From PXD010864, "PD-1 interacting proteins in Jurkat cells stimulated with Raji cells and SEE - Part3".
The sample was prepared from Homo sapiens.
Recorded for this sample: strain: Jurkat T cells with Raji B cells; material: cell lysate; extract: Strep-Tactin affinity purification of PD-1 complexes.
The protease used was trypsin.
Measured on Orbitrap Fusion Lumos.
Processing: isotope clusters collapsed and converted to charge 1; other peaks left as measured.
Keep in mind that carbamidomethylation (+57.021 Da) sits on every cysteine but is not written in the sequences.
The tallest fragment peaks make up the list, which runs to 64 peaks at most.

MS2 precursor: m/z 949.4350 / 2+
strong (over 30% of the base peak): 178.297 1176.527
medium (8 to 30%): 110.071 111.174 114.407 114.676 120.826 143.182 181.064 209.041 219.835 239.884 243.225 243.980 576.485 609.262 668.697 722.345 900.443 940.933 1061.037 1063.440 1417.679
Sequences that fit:
1) LDHDGAILDVDEDDVEK, probability 90%
PTMs: none
Chemical formula: C79H124N20O34
Calculated monoisotopic mass: 1896.8589 Da
Bonds covered: 4 of 16
Residues whose order the peaks leave open: L1-D4, G5-A6, D9-K17
Peak labels:
- y9, 1063.440
- y10 +L, 1176.527
- y13 +GAI, 1417.679
- b6, 609.262
- b7 +I, 722.345
- immonium H, 110.071